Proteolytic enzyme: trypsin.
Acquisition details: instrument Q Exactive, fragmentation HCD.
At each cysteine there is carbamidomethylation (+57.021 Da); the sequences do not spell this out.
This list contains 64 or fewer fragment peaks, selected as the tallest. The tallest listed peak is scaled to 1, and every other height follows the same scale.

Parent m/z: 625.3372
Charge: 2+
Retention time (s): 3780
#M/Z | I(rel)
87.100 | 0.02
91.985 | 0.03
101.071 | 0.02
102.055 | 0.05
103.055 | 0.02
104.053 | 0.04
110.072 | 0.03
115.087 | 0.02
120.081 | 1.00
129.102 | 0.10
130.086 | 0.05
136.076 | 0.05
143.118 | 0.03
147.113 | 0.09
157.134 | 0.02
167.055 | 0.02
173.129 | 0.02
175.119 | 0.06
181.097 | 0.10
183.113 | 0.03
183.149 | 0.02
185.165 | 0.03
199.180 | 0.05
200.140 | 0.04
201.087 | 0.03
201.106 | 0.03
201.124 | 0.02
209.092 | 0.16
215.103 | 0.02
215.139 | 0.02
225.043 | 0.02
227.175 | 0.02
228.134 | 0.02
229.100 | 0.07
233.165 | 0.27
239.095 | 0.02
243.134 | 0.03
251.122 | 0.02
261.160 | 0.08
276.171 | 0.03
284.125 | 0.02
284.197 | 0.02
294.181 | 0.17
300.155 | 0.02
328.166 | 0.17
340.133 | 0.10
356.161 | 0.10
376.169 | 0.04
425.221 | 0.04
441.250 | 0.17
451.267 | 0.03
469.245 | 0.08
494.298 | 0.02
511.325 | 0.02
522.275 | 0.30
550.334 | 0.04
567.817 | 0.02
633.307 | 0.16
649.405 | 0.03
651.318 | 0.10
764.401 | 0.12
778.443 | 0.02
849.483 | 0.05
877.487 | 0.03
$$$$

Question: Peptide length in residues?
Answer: It has 10 residues.

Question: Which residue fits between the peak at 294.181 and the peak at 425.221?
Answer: The match is methionine (M): gap 131.040, residue mass 131.040.

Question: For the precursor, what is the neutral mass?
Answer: Taking the proton mass 1.00728 off the m/z and then multiplying by 2 gives 1248.660 Da.

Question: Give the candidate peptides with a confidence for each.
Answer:
1. QPFLIEPMFK	almost certain

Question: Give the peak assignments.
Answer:
101.071	a(1)+
102.055	imm E
104.053	imm M
120.081	imm F
129.102	y(1)-H2O+
130.086	y(1)-NH3+
147.113	y(1)+
199.180	LI-CO internal
201.106	PM-CO internal
209.092	b(2)-NH3+
215.139	IE-CO internal
227.175	LI internal
229.100	PM internal
233.165	FL-CO internal
243.134	IE internal
261.160	FL internal
276.171	y(2)-H2O+
294.181	y(2)+
356.161	b(3)-NH3+
376.169	PMF internal
425.221	y(3)+
469.245	b(4)-NH3+
522.275	y(4)+
633.307	y(5)-H2O+
651.318	y(5)+
764.401	y(6)+
877.487	y(7)+

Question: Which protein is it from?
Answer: Fe(3+) ABC transporter substrate-binding protein (PL14_04160, A0ABD4QRL4), residues 32 to 41; it is shared, with other genes numbering 4.

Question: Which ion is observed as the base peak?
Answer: m/z 120.081 = imm F; the immonium ion of phenylalanine.

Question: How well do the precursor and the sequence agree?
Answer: The m/z calculates to 625.3361, so the error is +1.7 ppm.

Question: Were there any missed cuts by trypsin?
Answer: No missed cleavages.